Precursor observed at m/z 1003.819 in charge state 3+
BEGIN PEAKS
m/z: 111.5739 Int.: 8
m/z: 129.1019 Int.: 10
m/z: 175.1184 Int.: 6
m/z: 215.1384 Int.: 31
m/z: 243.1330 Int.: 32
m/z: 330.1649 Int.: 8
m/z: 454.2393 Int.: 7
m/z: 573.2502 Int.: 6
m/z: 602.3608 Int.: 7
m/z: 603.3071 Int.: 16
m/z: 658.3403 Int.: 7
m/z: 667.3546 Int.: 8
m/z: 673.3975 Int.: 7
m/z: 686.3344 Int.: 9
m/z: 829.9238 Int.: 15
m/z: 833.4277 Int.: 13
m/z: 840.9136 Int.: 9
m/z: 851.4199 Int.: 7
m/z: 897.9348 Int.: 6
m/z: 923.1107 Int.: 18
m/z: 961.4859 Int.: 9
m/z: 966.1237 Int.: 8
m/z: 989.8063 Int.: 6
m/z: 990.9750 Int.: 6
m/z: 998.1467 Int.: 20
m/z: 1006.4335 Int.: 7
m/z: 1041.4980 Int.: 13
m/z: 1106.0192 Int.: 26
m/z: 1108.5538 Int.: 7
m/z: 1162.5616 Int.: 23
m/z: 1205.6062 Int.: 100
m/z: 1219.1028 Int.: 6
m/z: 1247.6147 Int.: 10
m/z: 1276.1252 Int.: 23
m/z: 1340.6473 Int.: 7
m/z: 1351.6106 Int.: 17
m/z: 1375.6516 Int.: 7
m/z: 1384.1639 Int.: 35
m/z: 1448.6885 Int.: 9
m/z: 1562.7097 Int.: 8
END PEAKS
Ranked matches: not identified
Precursor neutral mass: 3008.435 Da

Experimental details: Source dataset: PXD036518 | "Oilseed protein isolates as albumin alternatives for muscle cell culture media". Conditions of this sample: organism: Glycine max; material: soybean protein isolate; extract: alkaline extraction, acid precipitation, soluble at pH 7.2, ultrafiltration 3 kDa. The protease here was trypsin. Instrument = Orbitrap Exploris 480; fragmentation = HCD.